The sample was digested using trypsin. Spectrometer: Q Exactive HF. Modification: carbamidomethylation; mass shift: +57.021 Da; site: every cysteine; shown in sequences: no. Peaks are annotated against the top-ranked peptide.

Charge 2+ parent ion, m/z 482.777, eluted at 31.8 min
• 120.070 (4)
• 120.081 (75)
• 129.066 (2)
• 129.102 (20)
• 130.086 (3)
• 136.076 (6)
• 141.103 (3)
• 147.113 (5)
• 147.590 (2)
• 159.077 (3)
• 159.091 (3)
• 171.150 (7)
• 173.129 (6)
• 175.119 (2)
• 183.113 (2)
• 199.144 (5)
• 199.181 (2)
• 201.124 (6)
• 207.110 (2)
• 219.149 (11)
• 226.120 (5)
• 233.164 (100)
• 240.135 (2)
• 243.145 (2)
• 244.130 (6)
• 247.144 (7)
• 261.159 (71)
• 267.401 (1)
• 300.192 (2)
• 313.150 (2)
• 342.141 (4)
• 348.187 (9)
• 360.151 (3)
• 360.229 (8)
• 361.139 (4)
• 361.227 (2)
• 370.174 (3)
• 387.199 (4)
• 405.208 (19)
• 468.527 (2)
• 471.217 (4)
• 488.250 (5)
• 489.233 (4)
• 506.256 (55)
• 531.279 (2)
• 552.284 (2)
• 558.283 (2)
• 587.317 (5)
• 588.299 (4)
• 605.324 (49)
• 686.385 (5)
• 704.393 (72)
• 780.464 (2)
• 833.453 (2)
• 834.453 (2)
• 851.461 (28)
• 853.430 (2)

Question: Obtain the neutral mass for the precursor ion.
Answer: Neutral mass: 963.539 Da; formula: (m/z − 1.00728) × 2.

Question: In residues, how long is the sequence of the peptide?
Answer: It contains 9 residues.

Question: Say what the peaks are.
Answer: 147.11 [y1 +K], 348.19 [y3 +SN], 405.21 [y4 +G], 506.26 [y5 +T], 605.32 [y6 +V], 851.46 [y8 +FV], 261.16 [b2 +IF], 360.23 [b3 +V], 704.39 [b7], 129.10 [y1-H2O], 130.09 [y1-NH3], 243.15 [y2-H2O], 244.13 [y2-NH3], 387.20 [y4-H2O], 488.25 [y5-H2O], 489.23 [y5-NH3], 587.32 [y6-H2O], 588.30 [y6-NH3], 833.45 [y8-H2O], 686.39 [b7-H2O], 233.16 [a2], 159.08 [int TG], 171.15 [int VV-CO], 173.13 [int VT-CO], 183.11 [int VT-H2O], 199.14 [int VV], 201.12 [int VT], 219.15 [int FV-CO], 247.14 [int FV], 300.19 [int VVT], 360.15 [int TGSN], 120.08 [immonium F], 834.45 [y8-H2O 13C]

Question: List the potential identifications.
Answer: IFVVTGSNK (confidence 99%)

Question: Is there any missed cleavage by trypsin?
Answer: No.

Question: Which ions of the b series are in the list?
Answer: b2, b3 and b7.

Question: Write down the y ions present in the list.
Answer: y1, y3, y4, y5, y6 and y8.

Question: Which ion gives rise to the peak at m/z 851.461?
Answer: The m/z 851.461 peak is y8, meaning the last 8 residues (FVVTGSNK), charge 1+.